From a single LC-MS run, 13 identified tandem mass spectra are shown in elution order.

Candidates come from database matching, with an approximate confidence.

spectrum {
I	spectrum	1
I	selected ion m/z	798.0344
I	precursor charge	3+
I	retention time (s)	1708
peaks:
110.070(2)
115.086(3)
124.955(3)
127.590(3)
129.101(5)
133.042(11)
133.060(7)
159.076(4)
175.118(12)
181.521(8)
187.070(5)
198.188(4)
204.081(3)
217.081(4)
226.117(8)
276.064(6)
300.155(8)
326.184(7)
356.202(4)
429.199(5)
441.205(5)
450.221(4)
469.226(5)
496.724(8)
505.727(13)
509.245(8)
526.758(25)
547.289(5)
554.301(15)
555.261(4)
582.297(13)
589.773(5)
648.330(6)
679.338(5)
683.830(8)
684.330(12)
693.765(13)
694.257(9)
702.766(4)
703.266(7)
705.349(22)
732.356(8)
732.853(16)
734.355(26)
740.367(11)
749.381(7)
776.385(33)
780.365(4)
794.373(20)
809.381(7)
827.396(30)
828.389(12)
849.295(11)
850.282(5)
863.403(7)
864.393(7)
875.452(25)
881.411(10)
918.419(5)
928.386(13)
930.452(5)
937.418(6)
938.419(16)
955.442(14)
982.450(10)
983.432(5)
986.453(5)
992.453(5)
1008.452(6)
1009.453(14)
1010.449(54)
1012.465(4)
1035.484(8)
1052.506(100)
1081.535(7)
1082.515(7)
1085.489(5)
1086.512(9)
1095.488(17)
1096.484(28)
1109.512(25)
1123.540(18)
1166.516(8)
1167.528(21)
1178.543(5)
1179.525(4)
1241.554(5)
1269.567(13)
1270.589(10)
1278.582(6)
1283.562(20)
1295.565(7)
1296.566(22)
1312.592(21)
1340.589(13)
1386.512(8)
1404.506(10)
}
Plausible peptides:
- GAARPEPDSEVC(+57.02)APQSGEHLER 99%
Intensity explained: 47%; Precursor neutral mass: 2391.081 Da
Fragment ions:
- 175.118: y1 +R
- 554.301: y4 +HLE
- 740.367: y6 +GE
- 827.396: y7 +S
- 955.442: y8 +Q
- 1052.506: y9 +P
- 526.758: y9++
- 1123.540: y10 +A
- 1283.562: y11 +C(+57.02)
- 356.202: b4
- 582.297: b6 +PE
- 679.338: b7 +P
- 794.373: b8 +D
- 881.411: b9 +S
- 441.205: b9++
- 1010.449: b10 +E
- 505.727: b10++
- 1109.512: b11 +V
- 555.261: b11++
- 1340.589: b13 +C(+57.02)A
- 809.381: y7-H2O
- 938.419: y8-NH3
- 469.226: y8-H2O++
- 1035.484: y9-NH3
- 863.403: b9-H2O
- 496.724: b10-H2O++
- 982.450: a10
- 1312.592: a13
- 217.081: int SE
- 226.117: int PQ
- 110.070: imm H
- 133.042: imm C(cam)
Further peaks fit a co-eluting peptide: DAIEASAEEQTSTSR (2+, m/z 797.86): b2 187.070, b3 300.155, y8 937.418, y9 1008.452, y10 1095.488, y11 1166.516, y12 1295.565

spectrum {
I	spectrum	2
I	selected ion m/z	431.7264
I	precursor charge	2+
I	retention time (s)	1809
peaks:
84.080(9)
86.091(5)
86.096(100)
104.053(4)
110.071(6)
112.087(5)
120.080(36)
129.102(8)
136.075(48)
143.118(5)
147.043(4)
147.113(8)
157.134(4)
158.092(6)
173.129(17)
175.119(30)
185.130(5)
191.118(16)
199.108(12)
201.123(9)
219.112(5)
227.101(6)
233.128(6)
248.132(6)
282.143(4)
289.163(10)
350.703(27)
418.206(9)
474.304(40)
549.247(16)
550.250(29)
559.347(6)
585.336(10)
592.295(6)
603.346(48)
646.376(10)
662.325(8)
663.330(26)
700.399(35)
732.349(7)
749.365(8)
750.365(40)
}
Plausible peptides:
- LSIMENR 99%
Intensity explained: 32%; Precursor neutral mass: 861.438 Da
Fragment ions:
- 175.119: y1 +R
- 289.163: y2 +N
- 418.206: y3 +E
- 549.247: y4 +M
- 662.325: y5 +I
- 749.365: y6 +S
- 201.123: b2 +LS
- 158.092: y1-NH3
- 173.129: a2
- 86.096: imm L/I
- 104.053: imm M
- 112.087: imm R-NH3

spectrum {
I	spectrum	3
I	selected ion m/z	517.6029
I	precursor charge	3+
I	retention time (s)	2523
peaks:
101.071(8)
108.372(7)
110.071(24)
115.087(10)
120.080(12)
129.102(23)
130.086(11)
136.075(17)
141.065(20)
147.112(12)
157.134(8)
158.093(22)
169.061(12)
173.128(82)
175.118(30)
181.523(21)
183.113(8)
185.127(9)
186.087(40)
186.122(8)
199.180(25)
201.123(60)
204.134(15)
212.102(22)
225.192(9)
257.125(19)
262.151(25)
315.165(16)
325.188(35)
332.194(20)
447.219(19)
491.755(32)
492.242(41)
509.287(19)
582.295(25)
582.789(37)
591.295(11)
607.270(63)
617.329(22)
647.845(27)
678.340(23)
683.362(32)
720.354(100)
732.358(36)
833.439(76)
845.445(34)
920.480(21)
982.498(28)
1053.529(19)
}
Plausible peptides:
- ANALQAHLDAVDQGK 99%
Intensity explained: 43%; Precursor neutral mass: 1549.787 Da
Fragment ions:
- 147.112: y1 +K
- 204.134: y2 +G
- 332.194: y3 +Q
- 447.219: y4 +D
- 617.329: y6 +AV
- 732.358: y7 +D
- 845.445: y8 +L
- 982.498: y9 +H
- 491.755: y9++
- 1053.529: y10 +A
- 591.295: y11++ +Q
- 647.845: y12++ +L
- 683.362: y13++ +A
- 186.087: b2 +AN
- 257.125: b3 +A
- 129.102: y1-H2O
- 130.086: y1-NH3
- 186.122: y2-H2O
- 315.165: y3-NH3
- 582.295: y11-H2O++
- 582.789: y11-NH3++
- 169.061: b2-NH3
- 158.093: a2
- 101.071: imm Q
- 110.071: imm H

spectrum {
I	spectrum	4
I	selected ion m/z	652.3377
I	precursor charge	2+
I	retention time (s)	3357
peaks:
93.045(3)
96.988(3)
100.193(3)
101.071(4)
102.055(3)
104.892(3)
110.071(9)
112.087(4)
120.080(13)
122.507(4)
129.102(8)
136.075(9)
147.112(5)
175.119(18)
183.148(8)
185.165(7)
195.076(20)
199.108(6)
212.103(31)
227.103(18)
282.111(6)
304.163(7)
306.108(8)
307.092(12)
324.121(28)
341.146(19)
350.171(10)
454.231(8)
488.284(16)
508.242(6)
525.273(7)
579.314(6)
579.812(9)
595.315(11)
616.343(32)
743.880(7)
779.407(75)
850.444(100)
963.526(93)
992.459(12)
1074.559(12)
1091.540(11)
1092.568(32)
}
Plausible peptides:
- NPELAYQALER 99%
Intensity explained: 79%; Precursor neutral mass: 1302.661 Da
Fragment ions:
- 175.119: y1 +R
- 304.163: y2 +E
- 488.284: y4 +AL
- 616.343: y5 +Q
- 779.407: y6 +Y
- 850.444: y7 +A
- 963.526: y8 +L
- 1092.568: y9 +E
- 595.315: y10++ +P
- 212.103: b2 +NP
- 341.146: b3 +E
- 454.231: b4 +L
- 525.273: b5 +A
- 1074.559: y9-H2O
- 195.076: b2-NH3
- 324.121: b3-NH3
- 508.242: b5-NH3
- 199.108: int PE-CO
- 227.103: int PE
- 101.071: imm Q
- 102.055: imm E
- 112.087: imm R-NH3
- 136.075: imm Y

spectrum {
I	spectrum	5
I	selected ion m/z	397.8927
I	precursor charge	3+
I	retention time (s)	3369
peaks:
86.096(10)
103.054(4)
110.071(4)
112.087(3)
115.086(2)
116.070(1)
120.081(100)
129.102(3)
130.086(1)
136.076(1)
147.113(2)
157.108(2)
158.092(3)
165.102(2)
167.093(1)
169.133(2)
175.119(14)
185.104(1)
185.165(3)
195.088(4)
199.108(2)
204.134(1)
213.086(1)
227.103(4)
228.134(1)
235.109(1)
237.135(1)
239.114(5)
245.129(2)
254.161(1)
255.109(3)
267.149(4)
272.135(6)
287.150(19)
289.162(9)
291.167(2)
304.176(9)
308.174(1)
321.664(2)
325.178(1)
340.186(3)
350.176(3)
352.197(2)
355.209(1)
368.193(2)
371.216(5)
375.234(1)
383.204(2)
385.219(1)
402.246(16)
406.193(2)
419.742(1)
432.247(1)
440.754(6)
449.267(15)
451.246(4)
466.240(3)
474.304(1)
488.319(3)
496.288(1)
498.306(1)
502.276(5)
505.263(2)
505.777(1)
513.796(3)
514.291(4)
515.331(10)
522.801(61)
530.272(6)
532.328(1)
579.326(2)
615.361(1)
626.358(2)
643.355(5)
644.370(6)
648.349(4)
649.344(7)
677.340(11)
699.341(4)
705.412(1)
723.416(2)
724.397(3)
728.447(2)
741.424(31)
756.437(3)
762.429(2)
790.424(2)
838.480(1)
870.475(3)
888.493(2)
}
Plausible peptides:
- FFRPELLNR 99%
Intensity explained: 74%; Precursor neutral mass: 1190.656 Da
Fragment ions:
- 175.119: y1 +R
- 289.162: y2 +N
- 402.246: y3 +L
- 515.331: y4 +L
- 644.370: y5 +E
- 741.424: y6 +P
- 371.216: y6++
- 449.267: y7++ +R
- 522.801: y8++ +F
- 451.246: b3 +FFR
- 677.340: b5 +PE
- 790.424: b6 +L
- 157.108: y1-H2O
- 158.092: y1-NH3
- 272.135: y2-NH3
- 385.219: y3-NH3
- 498.306: y4-NH3
- 626.358: y5-H2O
- 723.416: y6-H2O
- 724.397: y6-NH3
- 440.754: y7-NH3++
- 513.796: y8-H2O++
- 514.291: y8-NH3++
- 267.149: a2
- 649.344: a5
- 762.429: a6
- 199.108: int PE-CO
- 227.103: int PE
- 228.134: int LN
- 254.161: int RP
- 304.176: int FR
- 340.186: int PEL
- 383.204: int RPE
- 496.288: int RPEL
- 530.272: int FRPE
- 86.096: imm L/I
- 112.087: imm R-NH3
- 120.081: imm F

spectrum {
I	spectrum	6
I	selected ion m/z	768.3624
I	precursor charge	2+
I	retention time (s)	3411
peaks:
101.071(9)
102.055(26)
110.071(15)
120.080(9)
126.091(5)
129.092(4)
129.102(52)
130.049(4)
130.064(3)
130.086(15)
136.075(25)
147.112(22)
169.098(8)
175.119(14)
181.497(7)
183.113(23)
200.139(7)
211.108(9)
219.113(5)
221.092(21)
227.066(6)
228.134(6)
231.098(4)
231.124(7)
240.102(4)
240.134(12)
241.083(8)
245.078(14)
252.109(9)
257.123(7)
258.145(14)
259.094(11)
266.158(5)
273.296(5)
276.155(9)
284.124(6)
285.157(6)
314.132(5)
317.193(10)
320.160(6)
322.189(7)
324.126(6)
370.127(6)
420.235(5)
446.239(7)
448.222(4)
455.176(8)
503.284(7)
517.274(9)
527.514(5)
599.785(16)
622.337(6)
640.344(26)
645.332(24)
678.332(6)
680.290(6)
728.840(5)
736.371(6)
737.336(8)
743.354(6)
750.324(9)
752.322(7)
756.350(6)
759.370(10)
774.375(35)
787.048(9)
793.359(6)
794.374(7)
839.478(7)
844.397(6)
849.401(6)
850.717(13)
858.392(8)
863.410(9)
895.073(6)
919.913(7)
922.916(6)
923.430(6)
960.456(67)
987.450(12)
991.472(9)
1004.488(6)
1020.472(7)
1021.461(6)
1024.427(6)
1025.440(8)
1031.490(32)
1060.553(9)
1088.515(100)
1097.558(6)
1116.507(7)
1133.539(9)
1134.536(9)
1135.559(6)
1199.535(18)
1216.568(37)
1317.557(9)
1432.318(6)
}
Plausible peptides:
- YGVQGAWEQAEAAR 99%
Intensity explained: 42%; Precursor neutral mass: 1534.710 Da
Fragment ions:
- 175.119: y1 +R
- 317.193: y3 +AA
- 446.239: y4 +E
- 517.274: y5 +A
- 645.332: y6 +Q
- 774.375: y7 +E
- 960.456: y8 +W
- 1031.490: y9 +A
- 1088.515: y10 +G
- 1216.568: y11 +Q
- 221.092: b2 +YG
- 320.160: b3 +V
- 448.222: b4 +Q
- 1199.535: y11-NH3
- 599.785: y11-H2O++
- 257.123: int QGA
- 285.157: int GVQ
- 101.071: imm Q
- 102.055: imm E
- 136.075: imm Y

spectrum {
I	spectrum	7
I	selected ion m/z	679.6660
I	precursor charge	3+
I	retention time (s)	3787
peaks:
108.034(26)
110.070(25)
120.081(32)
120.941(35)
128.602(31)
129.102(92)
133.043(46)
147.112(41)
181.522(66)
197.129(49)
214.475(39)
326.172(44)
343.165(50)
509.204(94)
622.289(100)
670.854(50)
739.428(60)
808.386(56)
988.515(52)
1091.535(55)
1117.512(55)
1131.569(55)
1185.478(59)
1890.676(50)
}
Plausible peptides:
- KLPAVETLGC(+57.02)C(+57.02)SVIC(+57.02)SDK 90%
Intensity explained: 47%; Precursor neutral mass: 2035.976 Da
Fragment ions:
- 147.112: y1 +K
- 509.204: y4 +C(+57.02)SD
- 622.289: y5 +I
- 808.386: y7 +SV
- 1185.478: y10 +GC(+57.02)C(+57.02)
- 739.428: b7
- 129.102: y1-H2O
- 197.129: b4-NH3++
- 133.043: imm C(cam)

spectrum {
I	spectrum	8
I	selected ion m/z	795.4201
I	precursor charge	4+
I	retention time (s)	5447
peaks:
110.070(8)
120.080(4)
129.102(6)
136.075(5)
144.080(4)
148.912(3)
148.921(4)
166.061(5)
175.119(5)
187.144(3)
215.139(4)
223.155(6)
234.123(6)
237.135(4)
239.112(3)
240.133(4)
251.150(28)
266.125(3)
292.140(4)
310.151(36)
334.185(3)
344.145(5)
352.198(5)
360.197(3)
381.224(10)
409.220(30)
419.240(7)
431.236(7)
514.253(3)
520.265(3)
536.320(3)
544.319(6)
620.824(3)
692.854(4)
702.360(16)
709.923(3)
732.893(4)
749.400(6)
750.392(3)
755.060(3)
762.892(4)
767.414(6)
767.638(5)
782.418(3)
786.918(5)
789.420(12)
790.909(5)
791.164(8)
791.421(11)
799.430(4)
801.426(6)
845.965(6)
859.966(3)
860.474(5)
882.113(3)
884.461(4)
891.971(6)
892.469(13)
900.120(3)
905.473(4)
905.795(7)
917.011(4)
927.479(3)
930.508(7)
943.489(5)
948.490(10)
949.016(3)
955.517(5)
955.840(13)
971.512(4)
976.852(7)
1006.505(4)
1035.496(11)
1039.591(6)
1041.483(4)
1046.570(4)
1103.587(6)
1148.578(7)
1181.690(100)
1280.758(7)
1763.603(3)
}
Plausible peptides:
- LHTLAFDENNKLWVLGSHGELM(+15.99)LLAANR 99%
Intensity explained: 29%; Precursor neutral mass: 3177.651 Da
Fragment ions:
- 175.119: y1 +R
- 360.197: y3 +AN
- 431.236: y4 +A
- 544.319: y5 +L
- 1046.570: y9
- 1103.587: y10 +G
- 620.824: y11++ +H
- 692.854: y13++ +GS
- 749.400: y14++ +L
- 891.971: y16++ +WV
- 905.473: y24+++
- 976.852: y26+++ +TL
- 251.150: b2 +LH
- 352.198: b3 +T
- 536.320: b5 +LA
- 1041.483: b9
- 1039.591: y10-CH4SO
- 859.966: y16-CH4SO++
- 334.185: b3-H2O
- 223.155: a2
- 790.909: prec-H2O++++
- 791.164: prec-NH3++++
- 110.070: imm H
- 120.080: imm F
- 791.421: prec-NH3++++ 13C
- 860.474: y16-CH4SO++ 13C
- 892.469: y16++ 13C

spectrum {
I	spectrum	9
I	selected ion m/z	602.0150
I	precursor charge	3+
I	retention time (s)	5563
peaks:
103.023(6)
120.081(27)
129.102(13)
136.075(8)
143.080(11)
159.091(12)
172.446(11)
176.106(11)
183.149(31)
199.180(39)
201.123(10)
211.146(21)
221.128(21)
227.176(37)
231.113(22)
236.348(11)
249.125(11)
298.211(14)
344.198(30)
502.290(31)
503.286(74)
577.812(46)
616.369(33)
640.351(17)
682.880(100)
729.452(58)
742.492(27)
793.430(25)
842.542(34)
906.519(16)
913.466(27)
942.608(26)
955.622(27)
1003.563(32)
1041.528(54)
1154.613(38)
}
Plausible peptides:
- LLAAAPIIQC(+57.02)LHAISGR 99%
Intensity explained: 51%; Precursor neutral mass: 1803.023 Da
Fragment ions:
- 503.286: y5
- 640.351: y6 +H
- 913.466: y8 +C(+57.02)L
- 1041.528: y9 +Q
- 1154.613: y10 +I
- 577.812: y10++
- 682.880: y12++ +PI
- 227.176: b2 +LL
- 298.211: b3 +A
- 199.180: a2
- 143.080: int AA
- 183.149: int PI-CO
- 201.123: int IS
- 211.146: int PI

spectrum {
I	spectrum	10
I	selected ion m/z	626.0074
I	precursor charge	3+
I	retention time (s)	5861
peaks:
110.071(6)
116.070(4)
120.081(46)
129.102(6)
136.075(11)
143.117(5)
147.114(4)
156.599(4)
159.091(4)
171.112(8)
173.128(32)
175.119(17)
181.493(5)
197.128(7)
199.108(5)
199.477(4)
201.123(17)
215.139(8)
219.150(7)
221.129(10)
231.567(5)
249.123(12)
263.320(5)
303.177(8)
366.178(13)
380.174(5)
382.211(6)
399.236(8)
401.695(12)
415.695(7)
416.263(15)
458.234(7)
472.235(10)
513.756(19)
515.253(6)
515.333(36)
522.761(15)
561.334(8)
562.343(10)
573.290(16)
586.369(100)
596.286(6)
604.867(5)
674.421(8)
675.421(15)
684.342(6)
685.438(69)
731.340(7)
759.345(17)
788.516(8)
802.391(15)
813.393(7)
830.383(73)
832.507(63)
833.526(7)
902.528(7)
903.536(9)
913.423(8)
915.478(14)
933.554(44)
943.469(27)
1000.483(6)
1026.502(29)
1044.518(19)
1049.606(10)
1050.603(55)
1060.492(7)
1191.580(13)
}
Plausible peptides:
- GGERDPFALTFVAVLQR 99%
Intensity explained: 65%; Precursor neutral mass: 1875.000 Da
Fragment ions:
- 175.119: y1 +R
- 303.177: y2 +Q
- 416.263: y3 +L
- 515.333: y4 +V
- 586.369: y5 +A
- 685.438: y6 +V
- 832.507: y7 +F
- 933.554: y8 +T
- 759.345: b7
- 380.174: b7++
- 830.383: b8 +A
- 415.695: b8++
- 943.469: b9 +L
- 472.235: b9++
- 1044.518: b10 +T
- 522.761: b10++
- 1191.580: b11 +F
- 399.236: y3-NH3
- 1026.502: b10-H2O
- 513.756: b10-H2O++
- 802.391: a8
- 143.117: int VA-CO
- 171.112: int VA
- 197.128: int LT-H2O
- 215.139: int LT
- 221.129: int TF-CO
- 249.123: int TF
- 120.081: imm F

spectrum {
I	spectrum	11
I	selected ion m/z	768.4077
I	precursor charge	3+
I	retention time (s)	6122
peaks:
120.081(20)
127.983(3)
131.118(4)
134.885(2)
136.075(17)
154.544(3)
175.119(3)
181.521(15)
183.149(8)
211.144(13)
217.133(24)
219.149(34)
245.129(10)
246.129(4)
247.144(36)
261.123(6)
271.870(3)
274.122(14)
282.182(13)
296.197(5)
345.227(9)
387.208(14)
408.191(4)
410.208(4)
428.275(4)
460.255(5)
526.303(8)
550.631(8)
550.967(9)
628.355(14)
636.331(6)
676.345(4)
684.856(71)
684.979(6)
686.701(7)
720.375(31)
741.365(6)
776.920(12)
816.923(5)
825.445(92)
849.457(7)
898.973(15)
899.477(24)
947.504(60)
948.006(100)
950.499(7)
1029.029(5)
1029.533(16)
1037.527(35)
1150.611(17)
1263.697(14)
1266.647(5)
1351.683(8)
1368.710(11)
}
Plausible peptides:
- VFYPFPLAPGPFNIDAERPR 99%
Intensity explained: 75%; Precursor neutral mass: 2302.201 Da
Fragment ions:
- 175.119: y1 +R
- 428.275: y3 +RP
- 628.355: y5 +AE
- 636.331: y11++
- 1368.710: y12 +P
- 684.856: y12++
- 720.375: y13++ +A
- 776.920: y14++ +L
- 825.445: y15++ +P
- 898.973: y16++ +F
- 947.504: y17++ +P
- 1029.029: y18++ +Y
- 247.144: b2 +VF
- 410.208: b3 +Y
- 1351.683: y12-NH3
- 676.345: y12-NH3++
- 816.923: y15-NH3++
- 219.149: a2
- 183.149: int PL-CO
- 211.144: int PL
- 217.133: int PF-CO
- 245.129: int PF
- 261.123: int YP
- 282.182: int PLA
- 408.191: int FYP
- 526.303: int PFPLA
- 120.081: imm F
- 136.075: imm Y
- 899.477: y16++ 13C
- 948.006: y17++ 13C

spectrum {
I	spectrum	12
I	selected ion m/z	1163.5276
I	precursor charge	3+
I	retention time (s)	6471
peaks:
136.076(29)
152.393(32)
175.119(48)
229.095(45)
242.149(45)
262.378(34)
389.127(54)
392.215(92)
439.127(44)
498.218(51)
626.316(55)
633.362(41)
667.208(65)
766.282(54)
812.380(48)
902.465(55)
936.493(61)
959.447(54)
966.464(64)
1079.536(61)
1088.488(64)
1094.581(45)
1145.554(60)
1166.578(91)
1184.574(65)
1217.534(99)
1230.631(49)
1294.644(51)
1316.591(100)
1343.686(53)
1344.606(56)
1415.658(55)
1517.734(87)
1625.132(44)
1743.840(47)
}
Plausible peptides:
- NGGC(+57.02)YDVPGIDDKADFEEVLQSLDAM(+15.99)QITGSK 90%
Intensity explained: 40%; Precursor neutral mass: 3487.561 Da
Fragment ions:
- 392.215: y4
- 633.362: y6 +QI
- 966.464: y9 +DAM(+15.99)
- 1079.536: y10 +L
- 1166.578: y11 +S
- 1294.644: y12 +Q
- 229.095: b3 +NGG
- 389.127: b4 +C(+57.02)
- 667.208: b6 +YD
- 766.282: b7 +V
- 902.465: y9-CH4SO
- 439.127: int C(+57.02)YD
- 626.316: int PGIDDK
- 136.076: imm Y

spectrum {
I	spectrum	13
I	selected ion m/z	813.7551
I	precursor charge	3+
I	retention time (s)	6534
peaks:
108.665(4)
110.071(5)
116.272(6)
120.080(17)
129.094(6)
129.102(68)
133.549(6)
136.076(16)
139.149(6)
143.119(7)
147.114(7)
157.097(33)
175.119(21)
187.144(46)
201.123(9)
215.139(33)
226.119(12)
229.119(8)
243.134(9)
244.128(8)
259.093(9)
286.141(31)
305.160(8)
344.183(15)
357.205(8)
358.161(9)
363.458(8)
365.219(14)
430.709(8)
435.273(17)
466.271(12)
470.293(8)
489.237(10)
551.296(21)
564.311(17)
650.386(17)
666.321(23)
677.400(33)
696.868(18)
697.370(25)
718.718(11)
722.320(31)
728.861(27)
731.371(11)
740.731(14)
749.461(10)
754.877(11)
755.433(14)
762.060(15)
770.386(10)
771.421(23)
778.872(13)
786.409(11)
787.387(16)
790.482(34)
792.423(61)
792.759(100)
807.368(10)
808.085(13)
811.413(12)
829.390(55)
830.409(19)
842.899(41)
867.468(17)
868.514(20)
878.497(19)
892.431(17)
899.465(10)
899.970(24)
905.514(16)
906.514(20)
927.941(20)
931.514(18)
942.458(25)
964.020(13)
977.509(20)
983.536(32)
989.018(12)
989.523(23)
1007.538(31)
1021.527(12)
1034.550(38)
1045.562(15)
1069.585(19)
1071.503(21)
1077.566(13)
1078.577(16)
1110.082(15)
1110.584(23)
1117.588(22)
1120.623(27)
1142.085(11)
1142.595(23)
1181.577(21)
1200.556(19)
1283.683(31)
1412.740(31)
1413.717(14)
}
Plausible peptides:
- GVELDKLLDM(+15.99)KM(+15.99)EDLLELFR 99%
Intensity explained: 43%; Precursor neutral mass: 2438.243 Da
Fragment ions:
- 175.119: y1 +R
- 435.273: y3 +LF
- 564.311: y4 +E
- 677.400: y5 +L
- 790.482: y6 +L
- 905.514: y7 +D
- 1034.550: y8 +E
- 1181.577: y9 +M(+15.99)
- 728.861: y11++ +M(+15.99)K
- 899.465: y14++ +LLD
- 1077.566: y17++ +LDK
- 1142.085: y18++ +E
- 157.097: b2 +GV
- 286.141: b3 +E
- 755.433: b7
- 868.514: b8 +L
- 983.536: b9 +D
- 305.160: y2-NH3
- 1117.588: y9-CH4SO
- 696.868: y11-CH4SO++
- 1045.562: y17-CH4SO++
- 1110.082: y18-CH4SO++
- 129.102: a2
- 792.423: prec-CH4SO+++
- 808.085: prec-NH3+++
- 358.161: int ELD
- 489.237: int LLDM(+15.99)
- 120.080: imm F
- 697.370: y11-CH4SO++ 13C
- 792.759: prec-CH4SO+++ 13C
- 1110.584: y18-CH4SO++ 13C
- 1142.595: y18++ 13C

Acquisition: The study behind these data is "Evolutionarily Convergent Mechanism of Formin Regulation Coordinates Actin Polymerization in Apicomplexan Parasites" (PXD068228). This sample is of Toxoplasma gondii ME49 origin. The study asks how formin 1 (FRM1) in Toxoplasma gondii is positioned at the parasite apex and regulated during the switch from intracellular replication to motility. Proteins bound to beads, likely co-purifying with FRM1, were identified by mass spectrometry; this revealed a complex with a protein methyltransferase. Sample details: strain: ME49; extract: in-gel tryptic digest. Enzyme: trypsin. Instrument of acquisition: Orbitrap Eclipse.